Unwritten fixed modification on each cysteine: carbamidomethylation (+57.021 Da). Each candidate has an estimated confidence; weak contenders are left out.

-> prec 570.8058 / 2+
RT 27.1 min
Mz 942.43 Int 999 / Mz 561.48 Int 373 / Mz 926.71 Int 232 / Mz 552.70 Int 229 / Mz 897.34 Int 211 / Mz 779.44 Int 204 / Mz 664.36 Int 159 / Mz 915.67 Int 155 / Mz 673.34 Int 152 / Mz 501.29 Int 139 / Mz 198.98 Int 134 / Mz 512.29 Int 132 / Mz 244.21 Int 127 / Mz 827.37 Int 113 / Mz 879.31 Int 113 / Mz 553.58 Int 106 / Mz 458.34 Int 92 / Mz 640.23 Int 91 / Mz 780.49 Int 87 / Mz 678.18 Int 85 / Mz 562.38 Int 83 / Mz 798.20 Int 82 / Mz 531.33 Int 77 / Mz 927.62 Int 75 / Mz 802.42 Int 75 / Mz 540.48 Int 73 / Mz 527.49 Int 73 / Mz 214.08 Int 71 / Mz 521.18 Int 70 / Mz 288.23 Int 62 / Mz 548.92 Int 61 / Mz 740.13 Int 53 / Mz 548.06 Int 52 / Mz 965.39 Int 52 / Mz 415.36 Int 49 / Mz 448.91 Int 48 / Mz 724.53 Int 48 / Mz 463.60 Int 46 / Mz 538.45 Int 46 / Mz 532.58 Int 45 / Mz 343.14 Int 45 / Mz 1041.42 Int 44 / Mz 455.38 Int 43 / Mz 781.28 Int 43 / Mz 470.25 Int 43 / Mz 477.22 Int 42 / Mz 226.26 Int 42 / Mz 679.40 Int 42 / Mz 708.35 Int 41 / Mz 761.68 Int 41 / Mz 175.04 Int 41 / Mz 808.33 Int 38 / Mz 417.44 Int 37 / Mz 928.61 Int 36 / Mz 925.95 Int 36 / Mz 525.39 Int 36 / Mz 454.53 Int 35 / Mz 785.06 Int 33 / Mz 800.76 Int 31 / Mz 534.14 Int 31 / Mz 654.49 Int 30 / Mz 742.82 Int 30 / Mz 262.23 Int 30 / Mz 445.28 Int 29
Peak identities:
  244.21 y2 +PK
  343.14 y3 +V
  501.29 y5 +GT
  664.36 y6 +Y
  827.37 y7 +Y
  942.43 y8 +D
  1041.42 y9 +V
  521.18 y9++
  198.98 b2 +VV
  477.22 b4 +DY
  640.23 b5 +Y
  798.20 b7 +GT
  897.34 b8 +V
  512.29 y9-H2O++
  879.31 b8-H2O
  561.48 parent-H2O++
Interpretation: VVDYYGTVPK [0.99]
Chemical formula: C54H81N11O16; Calculated monoisotopic mass: 1139.5863 Da; Mass error: +9.4 ppm; Intensity explained: 47%; Cleavages seen: 7 of 9; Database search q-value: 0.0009; Precursor neutral mass: 1139.597 Da; Order not fixed by the main ion series: G6-T7, P9-K10

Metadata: The study examines how salt (NaCl) concentration in the growth medium affects squalene metabolism in the thraustochytrid Thraustochytrium sp. ATCC 26185. Cells grown at 0 and 5 g/L NaCl were harvested at the point of highest specific squalene productivity and compared by fractionated proteomics. Recorded for this sample: organism: Thraustochytrium sp; strain: ATCC 26185; material: cells; treatment: NaCl 0 g/L. Digest: trypsin. The fragmentation method was CID. Fragments were measured at unit resolution, so match them within 0.5 m/z.